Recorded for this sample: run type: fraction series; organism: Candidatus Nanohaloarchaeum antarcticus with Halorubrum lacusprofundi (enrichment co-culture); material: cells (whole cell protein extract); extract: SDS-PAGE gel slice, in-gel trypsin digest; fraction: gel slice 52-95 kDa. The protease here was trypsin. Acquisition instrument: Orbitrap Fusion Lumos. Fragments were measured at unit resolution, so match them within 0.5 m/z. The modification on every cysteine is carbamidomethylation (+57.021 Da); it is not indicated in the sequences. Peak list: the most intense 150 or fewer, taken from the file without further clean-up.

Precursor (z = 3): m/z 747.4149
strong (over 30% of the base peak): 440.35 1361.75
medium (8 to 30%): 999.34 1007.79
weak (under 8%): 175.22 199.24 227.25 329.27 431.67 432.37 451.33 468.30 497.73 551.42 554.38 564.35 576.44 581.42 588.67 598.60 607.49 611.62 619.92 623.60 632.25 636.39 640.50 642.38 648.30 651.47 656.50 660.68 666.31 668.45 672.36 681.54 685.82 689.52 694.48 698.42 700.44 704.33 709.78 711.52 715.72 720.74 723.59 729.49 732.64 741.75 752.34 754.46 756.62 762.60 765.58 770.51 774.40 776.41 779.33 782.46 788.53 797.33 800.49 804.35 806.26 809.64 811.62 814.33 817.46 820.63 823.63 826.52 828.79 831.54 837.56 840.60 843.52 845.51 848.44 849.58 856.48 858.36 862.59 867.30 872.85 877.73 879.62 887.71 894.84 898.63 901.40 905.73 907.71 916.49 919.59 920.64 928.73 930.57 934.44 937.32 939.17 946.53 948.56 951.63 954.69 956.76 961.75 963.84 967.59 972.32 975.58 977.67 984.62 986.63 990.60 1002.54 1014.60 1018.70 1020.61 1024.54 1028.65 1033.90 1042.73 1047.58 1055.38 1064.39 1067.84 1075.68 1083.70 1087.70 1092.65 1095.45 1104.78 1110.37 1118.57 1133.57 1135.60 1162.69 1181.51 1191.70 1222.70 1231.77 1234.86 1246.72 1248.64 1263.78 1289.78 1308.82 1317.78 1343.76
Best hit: IIAATNRFDMLDPAILRPGR 99%
Modified residues: none; Formula: C99H166N30O27S; Precursor error: -1.4 ppm; Explained intensity: 52%; Backbone bonds with an ion: 10 of 19; Residues the ladder does not order: A3-F8, L16-R17, P18-R20
Fragment assignments: 199.24 a2, 227.25 b2, 329.27 y3, 440.35 y8++, 581.42 y5-NH3, 598.60 y5, 619.92 y11++, 694.48 y6-NH3, 711.52 y6, 782.46 y7, 862.59 y8-NH3, 879.62 y8, 887.71 b8, 956.76 b17++, 999.34 y18-NH3++, 1002.54 b9, 1007.79 y18++, 1133.57 b10, 1246.72 b11, 1361.75 b12